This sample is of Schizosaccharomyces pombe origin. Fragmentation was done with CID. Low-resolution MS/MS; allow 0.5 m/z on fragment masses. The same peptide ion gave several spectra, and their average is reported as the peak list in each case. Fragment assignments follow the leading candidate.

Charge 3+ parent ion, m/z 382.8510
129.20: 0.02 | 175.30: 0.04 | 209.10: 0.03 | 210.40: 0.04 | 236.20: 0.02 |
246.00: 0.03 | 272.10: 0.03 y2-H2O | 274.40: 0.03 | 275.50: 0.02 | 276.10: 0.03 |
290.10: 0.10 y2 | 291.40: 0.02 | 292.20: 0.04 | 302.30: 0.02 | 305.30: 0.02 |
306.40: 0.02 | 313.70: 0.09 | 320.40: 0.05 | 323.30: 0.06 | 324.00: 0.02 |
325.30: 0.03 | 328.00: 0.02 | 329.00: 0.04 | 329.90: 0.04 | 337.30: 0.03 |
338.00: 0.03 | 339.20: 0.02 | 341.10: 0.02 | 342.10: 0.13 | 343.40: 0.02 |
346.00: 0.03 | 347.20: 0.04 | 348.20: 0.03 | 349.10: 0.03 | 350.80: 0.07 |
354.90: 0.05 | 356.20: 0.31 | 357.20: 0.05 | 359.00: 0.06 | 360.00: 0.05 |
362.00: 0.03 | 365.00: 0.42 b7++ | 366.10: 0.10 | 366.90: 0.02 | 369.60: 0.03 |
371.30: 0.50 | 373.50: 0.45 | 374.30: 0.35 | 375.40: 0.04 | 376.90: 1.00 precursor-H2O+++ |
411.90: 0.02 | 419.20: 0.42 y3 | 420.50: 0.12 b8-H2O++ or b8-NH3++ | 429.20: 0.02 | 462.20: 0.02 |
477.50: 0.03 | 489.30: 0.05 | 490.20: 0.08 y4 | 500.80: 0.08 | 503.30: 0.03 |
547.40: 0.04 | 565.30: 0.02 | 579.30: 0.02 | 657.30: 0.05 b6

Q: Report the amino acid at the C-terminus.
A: R, arginine.

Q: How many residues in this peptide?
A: The peptide is 10 residues long.

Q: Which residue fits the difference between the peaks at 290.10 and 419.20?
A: The peaks are 129.10 apart, matching glutamate (E) with residue mass 129.04.

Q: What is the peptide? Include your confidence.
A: KVEENGAEDR
Assignment confidence: 0.98

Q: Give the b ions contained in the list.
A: b6 and b7.

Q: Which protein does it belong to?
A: Heat shock protein 90 homolog (swo1, P41887), residues 624 to 633.